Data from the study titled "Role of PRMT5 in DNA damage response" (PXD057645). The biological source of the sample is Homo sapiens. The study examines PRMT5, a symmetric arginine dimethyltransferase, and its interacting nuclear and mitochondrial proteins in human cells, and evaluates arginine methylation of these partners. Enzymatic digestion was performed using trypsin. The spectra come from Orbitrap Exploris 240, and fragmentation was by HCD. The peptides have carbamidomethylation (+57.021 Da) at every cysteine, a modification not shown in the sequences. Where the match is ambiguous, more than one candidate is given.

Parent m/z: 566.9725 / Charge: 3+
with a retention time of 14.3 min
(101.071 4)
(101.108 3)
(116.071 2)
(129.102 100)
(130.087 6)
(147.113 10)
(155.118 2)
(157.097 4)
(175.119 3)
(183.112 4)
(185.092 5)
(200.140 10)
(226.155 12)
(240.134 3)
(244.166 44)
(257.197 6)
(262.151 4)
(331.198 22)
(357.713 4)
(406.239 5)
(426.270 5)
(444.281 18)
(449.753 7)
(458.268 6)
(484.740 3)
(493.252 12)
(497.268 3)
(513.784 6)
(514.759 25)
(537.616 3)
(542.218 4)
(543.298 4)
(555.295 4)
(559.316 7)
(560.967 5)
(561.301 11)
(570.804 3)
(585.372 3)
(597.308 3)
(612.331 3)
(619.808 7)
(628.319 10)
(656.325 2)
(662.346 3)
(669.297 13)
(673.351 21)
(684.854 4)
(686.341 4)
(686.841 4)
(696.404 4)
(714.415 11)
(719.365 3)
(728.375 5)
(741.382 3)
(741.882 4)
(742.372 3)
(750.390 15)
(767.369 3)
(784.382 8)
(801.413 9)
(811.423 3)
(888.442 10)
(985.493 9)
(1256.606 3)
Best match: AKKKEEPSQNDISPK (prob. 0.99)
PTMs: none | Molecular formula: C72H123N21O26 | Calculated monoisotopic mass: 1697.8948 Da | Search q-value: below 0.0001 | From protein: Nucleolar RNA helicase 2 (DDX21, Q9NR30) | Species: Homo sapiens | Precursor neutral mass: 1697.896 Da | Order not fixed by the main ion series: A1-K2, K4-E5
Assigned peaks:
147.113,y(1)
244.166,y(2)
331.198,y(3)
444.281,y(4)
673.351,y(6)
801.413,y(7)
888.442,y(8)
985.493,y(9)
493.252,y(9)(2+)
686.341,y(12)(2+)
750.390,y(13)(2+)
200.140,b(2)
585.372,b(5)
714.415,b(6)
357.713,b(6)(2+)
406.239,b(7)(2+)
449.753,b(8)(2+)
513.784,b(9)(2+)
570.804,b(10)(2+)
628.319,b(11)(2+)
684.854,b(12)(2+)
728.375,b(13)(2+)
129.102,y(1)-H2O
130.087,y(1)-NH3
226.155,y(2)-H2O
157.097,y(3)-H2O(2+)
426.270,y(4)-H2O
656.325,y(6)-NH3
784.382,y(7)-NH3
484.740,y(9)-NH3(2+)
741.382,y(13)-H2O(2+)
741.882,y(13)-NH3(2+)
183.112,b(2)-NH3
696.404,b(6)-H2O
619.808,b(11)-NH3(2+)
719.365,b(13)-H2O(2+)
560.967,prec-H2O(3+)
561.301,prec-NH3(3+)
185.092,internal PS
257.197,internal KK
542.218,internal PSQND
101.071,immonium Q
101.108,immonium K
686.841,y(12)(2+) M+1